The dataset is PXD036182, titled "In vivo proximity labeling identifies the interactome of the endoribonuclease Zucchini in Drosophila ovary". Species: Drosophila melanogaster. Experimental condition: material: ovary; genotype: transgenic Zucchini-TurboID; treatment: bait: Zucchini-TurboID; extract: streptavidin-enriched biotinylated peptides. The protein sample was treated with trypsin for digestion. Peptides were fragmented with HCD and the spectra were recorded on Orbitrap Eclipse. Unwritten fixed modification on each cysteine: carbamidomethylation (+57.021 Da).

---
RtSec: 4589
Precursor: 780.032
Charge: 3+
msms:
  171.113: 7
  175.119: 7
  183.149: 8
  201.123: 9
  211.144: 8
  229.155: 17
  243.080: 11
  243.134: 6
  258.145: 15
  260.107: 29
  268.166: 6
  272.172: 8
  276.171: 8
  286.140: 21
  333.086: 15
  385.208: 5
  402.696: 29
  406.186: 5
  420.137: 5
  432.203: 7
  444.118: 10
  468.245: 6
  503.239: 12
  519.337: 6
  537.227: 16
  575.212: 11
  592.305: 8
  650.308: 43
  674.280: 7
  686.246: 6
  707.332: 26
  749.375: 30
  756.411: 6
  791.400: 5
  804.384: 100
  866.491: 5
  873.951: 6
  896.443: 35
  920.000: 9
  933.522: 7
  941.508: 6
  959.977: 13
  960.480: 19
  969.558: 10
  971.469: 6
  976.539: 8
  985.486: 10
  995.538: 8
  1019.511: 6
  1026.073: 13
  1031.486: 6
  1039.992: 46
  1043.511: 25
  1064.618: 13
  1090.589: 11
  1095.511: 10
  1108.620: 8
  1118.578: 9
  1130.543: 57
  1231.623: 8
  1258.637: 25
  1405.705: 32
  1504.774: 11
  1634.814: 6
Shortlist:
- MQCGDLEVFKSFFVFACPR, secure
Modifications: only the fixed ones | Monoisotopic mass: 2337.0745 Da | Cleavages seen: 15 of 18 | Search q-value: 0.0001 | Protein's organism: Drosophila melanogaster | Precursor neutral mass: 2337.074 Da | Order not shown by the fragments: M1-Q2, G4-D5, L6-E7
Fragment assignments: y9 1130.543, y17^2 1039.992, y5 650.308, y7 896.443, y11 1405.705, y6 749.375, b2 260.107, y8 1043.511, y10 1258.637, int GDL 286.140, y16^2+i 960.480, int CGD 333.086, y16^2 959.977, y4 503.239, b2-17 243.080, y12 1504.774, y18-17^2 1095.511, int FK 276.171, y2 272.172, y1 175.119, y3 432.203, y17-17^2 1031.486, int LE 243.134, y14^2 873.951, b3 420.137